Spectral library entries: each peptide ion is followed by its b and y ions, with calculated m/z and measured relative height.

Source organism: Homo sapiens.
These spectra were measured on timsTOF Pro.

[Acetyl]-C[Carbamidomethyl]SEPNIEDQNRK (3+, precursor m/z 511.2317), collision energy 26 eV
303.214 999 <y2+>
417.257 649 <y3+>
545.315 753 <y4+>
693.291 700 <b11++>

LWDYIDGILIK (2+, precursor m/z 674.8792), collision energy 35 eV
300.171 539 <b2+>
373.281 817 <y3+>
415.198 904 <b3+>
486.365 373 <y4+>
543.386 999 <y5+>
578.261 317 <b4+>
658.413 833 <y6+>
691.345 539 <b5+>
771.497 626 <y7+>
806.372 79 <b6+>
863.393 317 <b7+>
934.561 880 <y8+>
976.477 301 <b8+>
1049.588 880 <y9+>
1235.667 198 <y10+>

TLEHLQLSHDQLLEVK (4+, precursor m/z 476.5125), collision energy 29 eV
215.139 531 <b2+>
246.181 450 <y2+>
375.224 513 <y3+>
481.241 450 <b4+>
488.308 999 <y4+>
491.272 405 <y8++>
530.283 531 <b9++>
534.788 612 <y9++>
587.796 594 <b10++>
591.330 441 <y10++>
594.325 495 <b5+>
601.392 351 <y5+>
651.826 963 <b11++>
708.367 108 <b12++>
711.901 918 <y12++>
722.383 90 <b6+>
729.451 90 <y6+>
764.910 648 <b13++>
780.431 540 <y13++>
835.467 234 <b7+>
844.477 378 <y7+>
922.499 486 <b8+>
981.536 234 <y8+>
1181.652 477 <y10+>

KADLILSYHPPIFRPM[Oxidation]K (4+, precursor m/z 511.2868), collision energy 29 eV
200.139 525 <b2+>
315.166 422 <b3+>
371.229 758 <b7++>
404.231 542 <y6++>
428.250 740 <b4+>
452.757 474 <y7++>
452.761 560 <b8++>
501.284 999 <y8++>
521.290 568 <b9++>
541.334 327 <b5+>
547.302 672 <y4+>
569.816 594 <b10++>
651.345 465 <y10++>
654.419 620 <b6+>
694.370 827 <y5+>
694.861 879 <y11++>
748.419 86 <b13++>
751.403 525 <y12++>
807.455 284 <y6+>
826.470 431 <b14++>
864.487 336 <y14++>
904.507 551 <y7+>
904.514 844 <b8+>
1001.560 568 <y8+>
1041.573 198 <b9+>